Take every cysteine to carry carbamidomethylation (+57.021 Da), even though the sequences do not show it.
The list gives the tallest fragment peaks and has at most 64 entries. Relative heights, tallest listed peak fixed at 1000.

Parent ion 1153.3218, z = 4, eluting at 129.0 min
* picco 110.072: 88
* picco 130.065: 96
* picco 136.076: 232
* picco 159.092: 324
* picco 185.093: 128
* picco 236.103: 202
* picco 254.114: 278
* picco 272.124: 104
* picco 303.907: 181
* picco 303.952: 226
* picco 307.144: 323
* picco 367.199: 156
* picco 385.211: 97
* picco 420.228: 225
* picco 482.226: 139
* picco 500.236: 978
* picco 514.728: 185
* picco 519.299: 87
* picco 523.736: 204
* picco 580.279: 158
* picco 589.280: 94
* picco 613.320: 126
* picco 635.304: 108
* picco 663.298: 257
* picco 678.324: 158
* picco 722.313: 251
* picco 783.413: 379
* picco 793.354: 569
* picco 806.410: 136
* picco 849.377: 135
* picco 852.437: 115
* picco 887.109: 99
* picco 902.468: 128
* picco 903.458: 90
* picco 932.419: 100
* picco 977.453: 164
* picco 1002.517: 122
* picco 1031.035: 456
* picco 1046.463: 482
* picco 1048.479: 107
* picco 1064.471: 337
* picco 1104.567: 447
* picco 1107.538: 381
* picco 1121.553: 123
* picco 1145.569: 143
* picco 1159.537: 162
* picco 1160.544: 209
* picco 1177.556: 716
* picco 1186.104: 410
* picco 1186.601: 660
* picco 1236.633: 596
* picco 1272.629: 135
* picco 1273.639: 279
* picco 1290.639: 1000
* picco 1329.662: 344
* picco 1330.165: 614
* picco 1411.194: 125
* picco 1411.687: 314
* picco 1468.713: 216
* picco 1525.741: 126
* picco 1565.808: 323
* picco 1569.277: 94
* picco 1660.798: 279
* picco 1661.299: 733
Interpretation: APFTNFDPSSLLPSSLDYWTYFGSLTHPPLHESVTWVICK, probability 0.99
Theoretical neutral mass: 4609.2304 Da; Error: +6.0 ppm; Backbone bonds with an ion: 19 of 39; Taxon: Mus musculus; Order taken from the database: A1-F6, P8-S10, P13-L16, S24-L25, T26-H27, P28-H31, E32-W36, C39-K40
Explained peaks: 110.072 -> Imm-H | 136.076 -> Imm-Y | 159.092 -> Imm-W | 185.093 -> internal-PS | 254.114 -> internal-PSS-H2O | 272.124 -> internal-PSS | 307.144 -> y2 | 385.211 -> internal-PSSL | 420.228 -> y3 | 500.236 -> internal-PSSLD | 519.299 -> y4 | 663.298 -> internal-PSSLDY | 678.324 -> b6 | 722.313 -> internal-PFTNFD | 783.413 -> y13++ | 793.354 -> b7 | 902.468 -> y15++ | 1002.517 -> y17++ | 1031.035 -> y18++ | 1046.463 -> b10-H2O | 1064.471 -> b10 | 1104.567 -> y19++ | 1107.538 -> y28+++ | 1121.553 -> y9 | 1159.537 -> b11-H2O | 1160.544 -> b11-NH3 | 1177.556 -> b11 | 1186.104 -> y20++ | 1186.601 -> y20++ iso1 | 1236.633 -> y21++ | 1272.629 -> b12-H2O | 1290.639 -> b12 | 1329.662 -> y22++ | 1330.165 -> y22++ iso1 | 1411.194 -> y23++ | 1411.687 -> y23++ iso1 | 1468.713 -> y24++ | 1565.808 -> y13 | 1660.798 -> y28++ | 1661.299 -> y28++ iso1

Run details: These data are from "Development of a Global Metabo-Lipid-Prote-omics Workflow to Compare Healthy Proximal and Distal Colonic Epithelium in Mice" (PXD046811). This sample is of Mus musculus origin. Proximal and distal colonic epithelium of healthy wild-type mice were compared using a combined metabolomics, lipidomics and proteomics workflow. Each colon region was sampled from four mice in three biopsies each. The proteomics data are label-free. The proteins had been digested by trypsin. Tandem mass spectra were obtained on Q Exactive HF-X by means of HCD fragmentation.